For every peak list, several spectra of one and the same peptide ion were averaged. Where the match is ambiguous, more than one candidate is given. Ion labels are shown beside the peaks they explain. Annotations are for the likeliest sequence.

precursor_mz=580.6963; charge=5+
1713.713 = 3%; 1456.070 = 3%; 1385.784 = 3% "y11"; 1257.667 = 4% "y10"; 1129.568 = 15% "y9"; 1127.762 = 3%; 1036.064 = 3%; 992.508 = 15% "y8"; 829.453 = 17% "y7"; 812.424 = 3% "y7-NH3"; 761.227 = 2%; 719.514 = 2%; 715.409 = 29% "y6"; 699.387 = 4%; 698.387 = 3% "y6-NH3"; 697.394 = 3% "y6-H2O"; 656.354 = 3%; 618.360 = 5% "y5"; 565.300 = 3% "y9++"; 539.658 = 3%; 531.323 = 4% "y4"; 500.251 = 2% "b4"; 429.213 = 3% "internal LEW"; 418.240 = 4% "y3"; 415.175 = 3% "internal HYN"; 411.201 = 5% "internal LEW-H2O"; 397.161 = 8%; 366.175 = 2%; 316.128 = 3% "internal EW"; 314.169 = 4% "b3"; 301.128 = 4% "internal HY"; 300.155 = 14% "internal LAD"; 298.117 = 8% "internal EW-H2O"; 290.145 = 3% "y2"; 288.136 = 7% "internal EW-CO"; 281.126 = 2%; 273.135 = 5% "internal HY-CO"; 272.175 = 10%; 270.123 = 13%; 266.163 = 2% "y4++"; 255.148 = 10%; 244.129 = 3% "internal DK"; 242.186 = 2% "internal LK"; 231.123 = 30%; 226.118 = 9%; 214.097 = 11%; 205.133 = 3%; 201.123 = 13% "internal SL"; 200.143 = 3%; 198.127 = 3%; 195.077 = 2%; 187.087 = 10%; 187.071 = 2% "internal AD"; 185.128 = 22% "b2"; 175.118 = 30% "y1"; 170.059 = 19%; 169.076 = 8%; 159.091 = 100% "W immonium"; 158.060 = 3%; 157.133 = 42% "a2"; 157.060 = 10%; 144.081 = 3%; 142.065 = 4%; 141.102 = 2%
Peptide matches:
  ALEWLADIWWDDKKHYNPSLKDR 99%
PTMs: none
Chemical formula: C135H195N35O37
Monoisotopic mass: 2898.4453 Da
Intensity explained: 67%
Backbone bonds with an ion: 14 of 22

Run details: The fragments were produced by HCD.